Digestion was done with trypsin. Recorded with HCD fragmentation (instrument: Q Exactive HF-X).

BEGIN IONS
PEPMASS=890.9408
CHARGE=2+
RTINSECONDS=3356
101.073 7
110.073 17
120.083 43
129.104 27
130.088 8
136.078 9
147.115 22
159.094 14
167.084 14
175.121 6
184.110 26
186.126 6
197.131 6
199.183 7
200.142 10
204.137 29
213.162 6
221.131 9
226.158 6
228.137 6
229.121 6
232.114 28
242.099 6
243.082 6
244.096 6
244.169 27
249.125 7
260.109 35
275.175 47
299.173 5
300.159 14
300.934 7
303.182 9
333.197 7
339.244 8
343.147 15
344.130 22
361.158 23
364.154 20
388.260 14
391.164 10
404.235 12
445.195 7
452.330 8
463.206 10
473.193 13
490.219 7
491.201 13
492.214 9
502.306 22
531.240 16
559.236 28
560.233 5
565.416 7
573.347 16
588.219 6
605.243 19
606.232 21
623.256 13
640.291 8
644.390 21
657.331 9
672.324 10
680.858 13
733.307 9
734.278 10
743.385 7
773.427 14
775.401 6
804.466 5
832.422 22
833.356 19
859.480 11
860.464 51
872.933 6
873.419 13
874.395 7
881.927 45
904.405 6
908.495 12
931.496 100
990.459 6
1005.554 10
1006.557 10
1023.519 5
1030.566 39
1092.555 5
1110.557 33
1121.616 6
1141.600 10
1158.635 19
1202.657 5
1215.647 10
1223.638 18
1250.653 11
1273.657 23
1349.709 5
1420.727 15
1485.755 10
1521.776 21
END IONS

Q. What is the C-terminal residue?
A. K = lysine.

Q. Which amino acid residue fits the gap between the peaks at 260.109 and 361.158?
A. The gap amounts to 101.049; the matching residue is threonine (T) at residue mass 101.048.

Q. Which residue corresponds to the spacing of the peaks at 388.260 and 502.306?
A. Between the peaks lies a gap of 114.046, matching asparagine (N), for which the residue mass is 114.043.

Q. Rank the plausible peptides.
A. QMTFDQVASEAANIAGK
Confidence: firm
Also possible: none

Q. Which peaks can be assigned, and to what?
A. 147.12 y1 | 204.14 y2 | 275.18 y3 | 388.26 y4 | 502.31 y5 | 573.35 y6 | 773.43 y8 | 860.46 y9 | 931.50 y10 | 1030.57 y11 | 1158.64 y12 | 1273.66 y13 | 1420.73 y14 | 1521.78 y15 | 260.11 b2 | 361.16 b3 | 623.26 b5 | 129.10 y1-H2O | 130.09 y1-NH3 | 186.13 y2-H2O | 1141.60 y12-NH3 | 242.10 b2-H2O | 243.08 b2-NH3 | 343.15 b3-H2O | 344.13 b3-NH3 | 490.22 b4-H2O | 491.20 b4-NH3 | 605.24 b5-H2O | 606.23 b5-NH3 | 733.31 b6-H2O | 833.36 b7-NH3 | 904.41 b8-NH3 | 101.07 a1 | 232.11 a2 | 200.14 internal QV-CO | 221.13 internal TF-CO | 228.14 internal QV | 244.10 internal DQ | 249.13 internal TF | 299.17 internal QVA | 364.15 internal TFD | 391.16 internal FDQ | 492.21 internal TFDQ | 120.08 immonium F

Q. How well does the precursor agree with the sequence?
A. The calculated m/z equals 890.9304; accordingly, the error equals +11.7 ppm.

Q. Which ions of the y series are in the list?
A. y1, y2, y3, y4, y5, y6, y8, y9, y10, y11, y12, y13, y14 and y15.

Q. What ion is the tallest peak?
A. The ion y10 accounts for m/z 931.496: the last 10 residues (ASEAANIAGK), charge 1+.

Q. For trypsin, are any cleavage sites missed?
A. Zero.